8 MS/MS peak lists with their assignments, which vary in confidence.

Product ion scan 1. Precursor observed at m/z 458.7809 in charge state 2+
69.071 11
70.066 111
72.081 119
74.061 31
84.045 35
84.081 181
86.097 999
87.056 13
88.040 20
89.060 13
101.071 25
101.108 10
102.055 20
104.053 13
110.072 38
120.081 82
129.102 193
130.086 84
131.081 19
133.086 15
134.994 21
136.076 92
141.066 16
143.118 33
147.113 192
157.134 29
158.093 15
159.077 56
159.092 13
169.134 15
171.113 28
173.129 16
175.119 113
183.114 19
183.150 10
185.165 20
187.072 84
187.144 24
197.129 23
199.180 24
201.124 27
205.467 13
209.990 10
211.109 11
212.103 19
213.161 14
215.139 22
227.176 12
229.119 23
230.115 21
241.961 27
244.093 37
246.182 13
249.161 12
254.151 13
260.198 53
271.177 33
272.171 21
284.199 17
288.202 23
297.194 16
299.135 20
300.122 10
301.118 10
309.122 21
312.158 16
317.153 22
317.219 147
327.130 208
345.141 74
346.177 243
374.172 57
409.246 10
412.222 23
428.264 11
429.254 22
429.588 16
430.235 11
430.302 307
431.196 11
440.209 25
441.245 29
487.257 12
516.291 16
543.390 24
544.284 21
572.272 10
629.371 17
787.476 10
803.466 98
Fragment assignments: imm. K-NH3 84.08; imm. L/I 86.10; imm. K 101.11; y(1)-H2O+ 129.10; y(1)-NH3+ 130.09; imm. Y 136.08; internal LG-CO 143.12; y(1)+ 147.11; internal LG 171.11; a(2)+ 183.11; internal IL-CO 199.18; b(2)+ 211.11; internal IL 227.18; y(2)+ 260.20; internal ILG 284.20; y(3)+ 317.22; a(3)+ 346.18; b(3)+ 374.17; y(4)+ 430.30; b(4)+ 487.26; y(5)+ 543.39; y(7)+ 803.47
Call: LD[Dehydrated]YILGLK
Match confidence: fairly high
Modified residues: dehydration on D2; Monoisotopic mass: 915.5430 Da; Error: +4.7 ppm; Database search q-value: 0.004; Protein: Small ribosomal subunit protein uS4 (RPS9, P46781); Precursor neutral mass: 915.547 Da

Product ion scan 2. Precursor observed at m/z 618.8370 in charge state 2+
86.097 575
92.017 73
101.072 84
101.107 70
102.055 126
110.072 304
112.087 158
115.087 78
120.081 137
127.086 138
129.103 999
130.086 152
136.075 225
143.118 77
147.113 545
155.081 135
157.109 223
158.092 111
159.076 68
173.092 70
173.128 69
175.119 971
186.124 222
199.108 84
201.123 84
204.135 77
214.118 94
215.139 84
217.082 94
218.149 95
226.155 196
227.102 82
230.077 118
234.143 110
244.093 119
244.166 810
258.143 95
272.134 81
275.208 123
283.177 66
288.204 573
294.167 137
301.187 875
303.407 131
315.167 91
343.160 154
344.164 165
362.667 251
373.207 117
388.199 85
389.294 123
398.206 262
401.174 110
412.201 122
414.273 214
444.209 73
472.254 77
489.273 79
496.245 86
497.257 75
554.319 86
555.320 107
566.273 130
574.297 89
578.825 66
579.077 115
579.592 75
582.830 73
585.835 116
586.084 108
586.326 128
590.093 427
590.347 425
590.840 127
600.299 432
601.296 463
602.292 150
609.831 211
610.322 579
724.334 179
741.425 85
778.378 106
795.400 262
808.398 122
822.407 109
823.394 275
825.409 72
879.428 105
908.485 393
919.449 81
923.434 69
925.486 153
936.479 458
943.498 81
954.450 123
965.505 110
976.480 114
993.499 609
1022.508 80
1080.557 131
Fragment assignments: imm. L/I 86.10; imm. K 101.11; imm. H 110.07; imm. R-NH3 112.09; y(1)-H2O+ 129.10; y(1)-NH3+ 130.09; y(1)+ 147.11; y(2)-H2O+ 226.16; y(2)+ 244.17; y(3)-H2O+ 283.18; b(2)+ 294.17; y(3)+ 301.19; b(6)++ 362.67; b(7)++ 412.20; y(4)+ 414.27; y(9)++ 472.25; b(3)+ 496.25; b(9)++ 497.26; precursor-H2O++ 609.83; precursor-NH3++ 610.32; b(6)+ 724.33; y(8)+ 741.43; a(7)+ 795.40; b(7)+ 823.39; a(8)+ 908.49; b(8)-NH3+ 919.45; b(8)+ 936.48; y(9)+ 943.50; a(9)+ 965.51; b(9)-NH3+ 976.48; b(9)+ 993.50; y(10)+ 1080.56
Call: RHW[Oxidation]GGNVLGPK
Match confidence: fairly high
Modified residues: oxidation on W3; Monoisotopic mass: 1235.6523 Da; Error: +5.7 ppm; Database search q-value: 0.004; Protein: Large ribosomal subunit protein eL8 (RPL7A, P62424); Precursor neutral mass: 1235.659 Da

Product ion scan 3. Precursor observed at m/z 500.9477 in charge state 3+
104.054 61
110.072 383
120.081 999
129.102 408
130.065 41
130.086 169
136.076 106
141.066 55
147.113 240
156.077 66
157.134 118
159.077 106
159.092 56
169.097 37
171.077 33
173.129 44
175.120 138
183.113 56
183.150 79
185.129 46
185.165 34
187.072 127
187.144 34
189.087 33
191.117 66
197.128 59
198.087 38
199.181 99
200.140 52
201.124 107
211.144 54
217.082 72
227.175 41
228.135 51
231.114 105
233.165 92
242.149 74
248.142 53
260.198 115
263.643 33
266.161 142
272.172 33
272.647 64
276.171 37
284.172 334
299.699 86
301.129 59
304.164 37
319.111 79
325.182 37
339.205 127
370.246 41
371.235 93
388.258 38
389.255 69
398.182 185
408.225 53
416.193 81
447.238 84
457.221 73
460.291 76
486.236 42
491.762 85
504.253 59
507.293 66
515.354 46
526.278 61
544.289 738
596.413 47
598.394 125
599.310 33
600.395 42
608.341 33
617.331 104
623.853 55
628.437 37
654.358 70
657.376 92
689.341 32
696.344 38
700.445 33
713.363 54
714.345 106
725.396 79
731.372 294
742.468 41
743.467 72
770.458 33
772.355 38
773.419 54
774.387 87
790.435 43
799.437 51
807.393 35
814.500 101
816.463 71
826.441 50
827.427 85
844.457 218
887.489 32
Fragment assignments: imm. H 110.07; imm. F 120.08; y(1)-H2O+ 129.10; y(1)-NH3+ 130.09; imm. Y 136.08; y(1)+ 147.11; internal LP-CO 183.15; a(2)+ 191.12; internal LL-CO 199.18; internal LN-CO 200.14; internal LP 211.14; internal LL 227.18; internal LN 228.14; internal FT[Dehydrated] 231.11; y(2)-H2O+ 266.16; y(4)++ 272.65; y(2)+ 284.17; internal YH 301.13; internal PYH 398.18; y(3)+ 447.24; b(5)-H2O+ 486.24; y(4)-H2O+ 526.28; y(4)+ 544.29; b(6)+ 617.33; y(5)+ 657.38; b(7)-H2O+ 713.36; b(7)-NH3+ 714.35; b(7)+ 731.37; y(6)+ 770.46; a(8)+ 816.46; b(8)-H2O+ 826.44; b(8)-NH3+ 827.43; b(8)+ 844.46
Call: AFT[Dehydrated]TTLNLLPYHK
Match confidence: very low
Next best: AFTT[Dehydrated]TLNLLPYHK (very low); AFTTT[Dehydrated]LNLLPYHK (very low)
The peaks do not settle the modification site.
Protein: Nardilysin (NRDC, O43847); Precursor neutral mass: 1499.821 Da

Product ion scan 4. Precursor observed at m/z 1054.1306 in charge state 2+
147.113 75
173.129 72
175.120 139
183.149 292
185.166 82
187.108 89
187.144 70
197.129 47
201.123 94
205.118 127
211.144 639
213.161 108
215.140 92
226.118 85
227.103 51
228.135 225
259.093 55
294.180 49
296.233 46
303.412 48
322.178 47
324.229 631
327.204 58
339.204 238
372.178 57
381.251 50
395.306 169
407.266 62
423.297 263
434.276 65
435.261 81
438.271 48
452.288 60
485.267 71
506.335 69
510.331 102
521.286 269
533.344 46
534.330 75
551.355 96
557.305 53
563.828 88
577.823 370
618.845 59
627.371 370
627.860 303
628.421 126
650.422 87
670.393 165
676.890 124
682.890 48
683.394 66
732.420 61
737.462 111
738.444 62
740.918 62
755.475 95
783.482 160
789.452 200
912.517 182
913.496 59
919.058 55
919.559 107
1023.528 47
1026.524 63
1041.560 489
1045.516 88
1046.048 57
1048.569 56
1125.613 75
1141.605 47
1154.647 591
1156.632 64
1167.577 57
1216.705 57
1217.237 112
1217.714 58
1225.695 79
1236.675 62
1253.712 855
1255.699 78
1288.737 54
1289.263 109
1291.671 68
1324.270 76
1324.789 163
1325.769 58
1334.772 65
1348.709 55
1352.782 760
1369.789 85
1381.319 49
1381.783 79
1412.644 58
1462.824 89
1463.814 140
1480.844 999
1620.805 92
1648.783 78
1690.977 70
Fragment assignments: internal IS-CO 173.13; internal PL-CO 183.15; internal LV-CO 185.17; y(2)-H2O+ 187.11; internal IS 201.12; y(2)+ 205.12; internal PL 211.14; internal LV 213.16; b(3)-NH3+ 226.12; internal NI 228.14; internal EE 259.09; internal PLL 324.23; internal VVQ 327.20; b(4)-NH3+ 339.20; internal LEE 372.18; internal PLLV 423.30; internal VQPL 438.27; internal QPLL 452.29; internal PLLVS 510.33; b(10)++ 521.29; b(6)+ 557.31; b(11)++ 577.82; b(12)-NH3++ 618.85; b(7)+ 670.39; b(13)++ 676.89; b(14)-NH3++ 732.42; y(7)-H2O+ 737.46; y(7)-NH3+ 738.44; b(14)++ 740.92; y(7)+ 755.48; b(8)+ 783.48; b(15)++ 789.45; b(9)+ 912.52; b(10)+ 1041.56; b(11)+ 1154.65; b(12)-NH3+ 1236.68; b(12)+ 1253.71; y(12)+ 1324.79; b(13)-H2O+ 1334.77; b(13)+ 1352.78; b(14)-H2O+ 1462.82; b(14)-NH3+ 1463.81; b(14)+ 1480.84; b(16)+ 1690.98
Call: KGGISNILEELVVQPLLVSV
Match confidence: high
Modified residues: none; Monoisotopic mass: 2106.2300 Da; Error: +7.9 ppm; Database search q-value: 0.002; Protein: T-complex protein 1 subunit delta (CCT4, P50991); Precursor neutral mass: 2106.247 Da; Peptide ends: one end was not made by the enzyme

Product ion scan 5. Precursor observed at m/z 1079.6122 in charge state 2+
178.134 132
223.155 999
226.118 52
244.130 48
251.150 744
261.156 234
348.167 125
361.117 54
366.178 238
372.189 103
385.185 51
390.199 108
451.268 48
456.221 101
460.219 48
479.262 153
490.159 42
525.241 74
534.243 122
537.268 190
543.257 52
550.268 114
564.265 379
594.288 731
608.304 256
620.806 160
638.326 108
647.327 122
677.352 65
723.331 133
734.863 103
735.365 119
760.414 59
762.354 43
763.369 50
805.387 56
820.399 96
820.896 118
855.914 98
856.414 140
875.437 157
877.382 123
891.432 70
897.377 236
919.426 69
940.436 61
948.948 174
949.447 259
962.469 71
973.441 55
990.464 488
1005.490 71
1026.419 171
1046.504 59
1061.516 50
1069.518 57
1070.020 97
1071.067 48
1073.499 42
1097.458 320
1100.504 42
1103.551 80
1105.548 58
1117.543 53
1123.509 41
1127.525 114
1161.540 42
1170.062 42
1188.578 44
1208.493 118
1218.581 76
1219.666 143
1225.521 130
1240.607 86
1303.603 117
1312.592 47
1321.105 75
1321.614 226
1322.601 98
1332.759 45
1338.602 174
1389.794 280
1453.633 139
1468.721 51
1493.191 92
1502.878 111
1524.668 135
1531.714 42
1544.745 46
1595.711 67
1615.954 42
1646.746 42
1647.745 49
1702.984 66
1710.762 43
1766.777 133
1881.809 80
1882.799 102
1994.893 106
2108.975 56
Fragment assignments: b(3)+ 385.19; b(4)+ 456.22; b(5)-H2O+ 525.24; b(5)+ 543.26; b(6)-H2O+ 638.33; y(11)+ 1219.67; y(12)+ 1332.76; y(13)+ 1389.79; y(14)+ 1502.88; y(15)+ 1615.95; y(16)+ 1702.98
Call: [Carbamidomethyl]-VNNASLIGLGYTQTLRPGVK
Match confidence: very low
Precursor neutral mass: 2157.210 Da

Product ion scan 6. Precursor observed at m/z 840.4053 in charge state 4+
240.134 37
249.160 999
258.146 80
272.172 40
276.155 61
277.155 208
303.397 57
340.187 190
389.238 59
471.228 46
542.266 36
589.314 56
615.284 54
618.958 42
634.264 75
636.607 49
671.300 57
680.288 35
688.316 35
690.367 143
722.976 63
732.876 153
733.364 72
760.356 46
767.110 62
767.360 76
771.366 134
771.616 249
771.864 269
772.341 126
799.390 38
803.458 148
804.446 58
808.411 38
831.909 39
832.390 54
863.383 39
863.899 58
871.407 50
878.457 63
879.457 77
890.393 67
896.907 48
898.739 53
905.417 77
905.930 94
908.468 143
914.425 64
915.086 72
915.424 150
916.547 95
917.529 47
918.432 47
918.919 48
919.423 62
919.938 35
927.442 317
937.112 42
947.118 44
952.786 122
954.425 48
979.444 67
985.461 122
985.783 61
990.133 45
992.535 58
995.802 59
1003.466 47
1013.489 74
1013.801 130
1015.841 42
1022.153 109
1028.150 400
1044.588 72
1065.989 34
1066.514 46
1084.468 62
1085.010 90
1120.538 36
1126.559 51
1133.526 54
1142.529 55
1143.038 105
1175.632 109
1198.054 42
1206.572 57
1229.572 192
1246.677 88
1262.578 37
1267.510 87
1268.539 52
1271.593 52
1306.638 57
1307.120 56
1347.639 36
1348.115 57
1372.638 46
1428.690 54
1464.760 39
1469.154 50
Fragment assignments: a(2)+ 249.16; y(2)-H2O+ 258.15; y(2)+ 276.16; b(2)+ 277.16; internal LPE 340.19; y(3)+ 389.24; internal PELM 471.23; internal PELMA 542.27; y(5)+ 589.31; y(6)+ 690.37; y(27)++++ 771.37; y(27)++++ isotope 771.62; y(27)++++ 2nd isotope 771.86; b(13)++ 772.34; y(7)+ 803.46; y(23)+++ 871.41; y(16)++ 908.47; y(24)+++ 915.09; y(24)+++ isotope 915.42; y(8)+ 916.55; y(25)+++ 952.79; b(17)-H2O++ 979.44; y(26)+++ 995.80; y(27)+++ 1028.15; y(9)+ 1044.59; y(19)++ 1085.01; y(20)-H2O++ 1133.53; y(20)++ 1142.53; y(20)++ isotope 1143.04; y(10)+ 1175.63; y(21)-NH3++ 1198.05; y(21)++ 1206.57; y(11)+ 1246.68; y(22)-NH3++ 1262.58; y(23)++ 1306.64; y(25)++ 1428.69
Call: YLPELMAEKDSLDPSFTHAMQLLTAEIEK plus a calcium ion in place of two protons (+37.947 Da), site not determined
Match confidence: fairly high
Protein: KH domain-containing, RNA-binding, signal transduction-associated protein 1 (KHDRBS1, Q07666); Precursor neutral mass: 3357.592 Da

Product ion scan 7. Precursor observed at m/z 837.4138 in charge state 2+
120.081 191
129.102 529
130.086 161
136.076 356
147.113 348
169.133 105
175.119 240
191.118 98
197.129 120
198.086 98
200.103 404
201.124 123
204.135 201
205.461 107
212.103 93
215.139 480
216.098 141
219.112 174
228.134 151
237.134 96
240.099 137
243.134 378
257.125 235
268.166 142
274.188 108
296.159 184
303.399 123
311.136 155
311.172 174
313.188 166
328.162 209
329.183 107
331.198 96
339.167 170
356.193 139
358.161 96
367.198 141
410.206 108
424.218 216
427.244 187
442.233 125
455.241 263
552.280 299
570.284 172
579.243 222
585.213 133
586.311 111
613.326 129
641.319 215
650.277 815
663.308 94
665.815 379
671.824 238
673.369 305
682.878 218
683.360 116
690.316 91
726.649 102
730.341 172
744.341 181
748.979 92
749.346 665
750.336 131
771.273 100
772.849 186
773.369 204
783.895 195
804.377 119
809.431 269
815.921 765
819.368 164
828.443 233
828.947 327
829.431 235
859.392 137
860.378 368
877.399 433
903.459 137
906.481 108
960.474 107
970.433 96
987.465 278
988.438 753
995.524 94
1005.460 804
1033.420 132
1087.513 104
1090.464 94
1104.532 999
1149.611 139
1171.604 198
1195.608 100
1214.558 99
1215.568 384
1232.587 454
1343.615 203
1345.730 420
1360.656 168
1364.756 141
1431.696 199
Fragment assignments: y(1)-H2O+ 129.10; y(1)-NH3+ 130.09; imm. Y 136.08; y(1)+ 147.11; internal AQ 200.10; y(2)+ 204.14; a(2)+ 215.14; internal QV 228.13; b(2)+ 243.13; internal QQ 257.13; b(3)-H2O+ 296.16; internal LAQ 313.19; internal AQQ 328.16; internal QQV 356.19; y(3)+ 367.20; b(4)-H2O+ 424.22; b(4)+ 442.23; b(5)-H2O+ 552.28; b(5)+ 570.28; y(5)+ 579.24; y(6)+ 650.28; y(12)-H2O++ 671.82; y(7)+ 749.35; y(8)-H2O+ 859.39; y(8)-NH3+ 860.38; y(8)+ 877.40; y(9)-H2O+ 987.47; y(9)-NH3+ 988.44; y(9)+ 1005.46; y(10)-NH3+ 1087.51; y(10)+ 1104.53; y(11)-H2O+ 1214.56; y(11)-NH3+ 1215.57; y(11)+ 1232.59; y(12)-NH3+ 1343.62; y(12)+ 1360.66; y(13)+ 1431.70
Call: ELAQQVQQVAD[Dehydrated]DYGK
Match confidence: low
Next best: ELAQQVQQVADD[Dehydrated]YGK (low)
The peaks do not settle the modification site.
Protein: Probable ATP-dependent RNA helicase DDX17 (DDX17, Q92841); Precursor neutral mass: 1672.813 Da

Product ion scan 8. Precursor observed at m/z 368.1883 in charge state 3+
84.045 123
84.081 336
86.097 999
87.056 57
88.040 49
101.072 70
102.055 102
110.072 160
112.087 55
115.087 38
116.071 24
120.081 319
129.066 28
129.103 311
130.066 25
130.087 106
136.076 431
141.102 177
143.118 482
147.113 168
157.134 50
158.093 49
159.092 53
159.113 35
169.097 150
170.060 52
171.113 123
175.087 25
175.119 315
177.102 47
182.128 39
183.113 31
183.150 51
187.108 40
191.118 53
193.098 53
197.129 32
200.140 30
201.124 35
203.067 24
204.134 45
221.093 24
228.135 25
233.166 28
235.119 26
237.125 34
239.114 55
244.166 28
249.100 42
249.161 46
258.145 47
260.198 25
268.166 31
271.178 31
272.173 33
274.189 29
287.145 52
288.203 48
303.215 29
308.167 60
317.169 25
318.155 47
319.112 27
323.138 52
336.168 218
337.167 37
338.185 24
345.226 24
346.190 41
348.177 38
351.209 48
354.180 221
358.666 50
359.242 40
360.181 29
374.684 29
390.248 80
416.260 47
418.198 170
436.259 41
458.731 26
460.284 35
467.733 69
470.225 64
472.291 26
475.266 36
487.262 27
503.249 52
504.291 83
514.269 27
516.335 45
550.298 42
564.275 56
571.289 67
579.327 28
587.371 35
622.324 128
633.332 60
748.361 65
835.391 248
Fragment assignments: imm. E-H2O 84.05; imm. K-NH3 84.08; imm. N 87.06; imm. D 88.04; imm. E 102.06; imm. R-NH3 112.09; a(2)+ 141.10; y(1)-NH3+ 158.09; b(2)+ 169.10; y(1)+ 175.12; internal AVS 258.15; b(3)+ 268.17; y(2)+ 303.22; y(5)-H2O++ 308.17; y(5)++ 317.17; y(6)++ 374.68; y(3)+ 390.25; y(7)++ 418.20; y(8)-H2O++ 458.73; y(8)++ 467.73; b(5)+ 470.23; y(4)-NH3+ 487.26; y(9)++ 503.25; y(4)+ 504.29; y(5)+ 633.33; y(6)+ 748.36; y(7)+ 835.39
Call: PAVSDENSKR
Match confidence: high
Modified residues: none; Monoisotopic mass: 1101.5415 Da; Error: +1.5 ppm; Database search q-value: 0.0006; Protein: 28S rRNA (cytosine(4447)-C(5))-methyltransferase (NOP2, P46087); Precursor neutral mass: 1101.543 Da; Peptide ends: one end was not made by the enzyme

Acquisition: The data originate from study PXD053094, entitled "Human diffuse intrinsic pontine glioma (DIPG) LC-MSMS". The sample was sourced from Homo sapiens. Experimental condition: material: anti-Flag immunoprecipitate from whole-cell lysate; extract: Flag affinity pull-down, SDS-PAGE gel bands. For digestion, trypsin was used. The instrument was Q Exactive HF, and the fragmentation method was HCD.